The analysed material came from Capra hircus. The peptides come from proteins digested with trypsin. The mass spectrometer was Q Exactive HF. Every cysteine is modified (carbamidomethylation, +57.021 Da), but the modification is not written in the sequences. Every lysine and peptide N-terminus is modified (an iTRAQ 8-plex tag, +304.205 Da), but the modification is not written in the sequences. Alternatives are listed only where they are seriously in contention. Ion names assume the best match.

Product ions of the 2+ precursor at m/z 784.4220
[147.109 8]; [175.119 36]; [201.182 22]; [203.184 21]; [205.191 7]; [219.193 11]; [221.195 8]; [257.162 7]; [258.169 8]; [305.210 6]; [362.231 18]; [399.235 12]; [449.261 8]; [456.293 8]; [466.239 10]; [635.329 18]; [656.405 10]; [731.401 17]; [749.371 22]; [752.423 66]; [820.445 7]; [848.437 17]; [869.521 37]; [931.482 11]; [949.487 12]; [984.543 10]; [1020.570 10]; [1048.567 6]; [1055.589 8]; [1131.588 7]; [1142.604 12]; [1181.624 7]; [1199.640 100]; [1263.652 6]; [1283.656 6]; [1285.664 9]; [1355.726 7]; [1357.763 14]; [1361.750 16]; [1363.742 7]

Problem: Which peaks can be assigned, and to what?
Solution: 175.12 [y1 +R] | 362.23 [b1 +G] | 449.26 [b2 +S] | 635.33 [b4 +AD] | 749.37 [b5 +N] | 848.44 [b6 +V] | 949.49 [b7 +T] | 1048.57 [b8 +V] | 257.16 [y2-NH3] | 456.29 [y4-CH4SO] | 656.41 [y6-CH4SO] | 869.52 [y8-CH4SO] | 984.54 [y9-CH4SO] | 1055.59 [y10-CH4SO] | 931.48 [b7-H2O] | 1131.59 [b9-CH4SO] | 820.45 [a6] | 752.42 [precursor-CH4SO^2] | 305.21 [tag ion]

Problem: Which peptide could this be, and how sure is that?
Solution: GSADNVTVM(ox)VVR (confidence 99%)

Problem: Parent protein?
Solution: PPM-type phosphatase domain-containing protein (A0A8C2R9T4), residues 391 to 402 (shared; other genes: 1).

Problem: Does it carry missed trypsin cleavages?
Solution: Missed sites: 0.

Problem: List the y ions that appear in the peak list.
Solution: y1.